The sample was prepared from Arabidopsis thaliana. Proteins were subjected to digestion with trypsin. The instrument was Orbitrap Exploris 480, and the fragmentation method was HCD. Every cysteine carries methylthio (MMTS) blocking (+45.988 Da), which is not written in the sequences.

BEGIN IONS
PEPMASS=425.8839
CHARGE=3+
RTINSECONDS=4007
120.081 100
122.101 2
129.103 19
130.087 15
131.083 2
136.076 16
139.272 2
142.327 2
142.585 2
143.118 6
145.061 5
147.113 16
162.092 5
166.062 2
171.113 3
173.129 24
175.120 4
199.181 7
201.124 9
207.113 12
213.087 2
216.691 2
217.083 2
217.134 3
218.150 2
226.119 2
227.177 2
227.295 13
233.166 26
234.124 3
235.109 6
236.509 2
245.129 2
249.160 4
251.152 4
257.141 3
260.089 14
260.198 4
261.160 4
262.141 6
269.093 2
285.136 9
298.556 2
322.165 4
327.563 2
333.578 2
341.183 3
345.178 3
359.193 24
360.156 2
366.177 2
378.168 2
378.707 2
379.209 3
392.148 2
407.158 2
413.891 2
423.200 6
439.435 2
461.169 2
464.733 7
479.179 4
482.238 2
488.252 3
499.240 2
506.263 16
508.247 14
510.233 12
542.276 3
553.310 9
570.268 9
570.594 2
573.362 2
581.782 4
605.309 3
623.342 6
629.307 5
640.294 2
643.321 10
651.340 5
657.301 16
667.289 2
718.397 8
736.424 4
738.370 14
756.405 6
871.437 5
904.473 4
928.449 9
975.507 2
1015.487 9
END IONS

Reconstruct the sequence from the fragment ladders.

In neutral form, the 3+ precursor at m/z 425.8839 has a mass of 1274.630 Da.

y series from the C-terminal end, starting value H2O + H+ (19.018):
y1 147.113: +128.095 = K
y2 262.141: +115.028 = D
y3 359.193: +97.052 = P
y4 506.263: +147.070 = F
y5 643.321: +137.058 = H
y6 756.405: +113.084 = L/I
y7 871.437: +115.032 = D
y8 928.449: +57.012 = G
y9 1015.487: +87.038 = S
From the final y ion to the full peptide (MH+): 260.15 = tentatively F + L/I, order unknown

Sequence with mass gaps: [260.15 Da]SGDLHFPDK. Each L may be isoleucine.

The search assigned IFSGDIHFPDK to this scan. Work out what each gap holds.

- IF: calculated 260.152, observed 260.15
Whole peptide: calculated 1274.630 Da, measured 1274.630.

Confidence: 99%
Fragment matches:
147.113,y1
262.141,y2
359.193,y3
506.263,y4
643.321,y5
322.165,y5^2+
756.405,y6
378.707,y6^2+
871.437,y7
928.449,y8
464.733,y8^2+
1015.487,y9
508.247,y9^2+
581.782,y10^2+
261.160,b2
129.103,y1-H2O
130.087,y1-NH3
341.183,y3-H2O
488.252,y4-H2O
499.240,y9-H2O^2+
233.166,a2
145.061,int. SG
207.113,int. FS-CO
213.087,int. PD
217.134,int. FP-CO
235.109,int. FS
245.129,int. FP
251.152,int. IH
257.141,int. HF-CO
260.089,int. SGD
285.136,int. HF
360.156,int. FPD
366.177,int. DIH
407.158,int. FSGD
423.200,int. GDIH
120.081,imm. F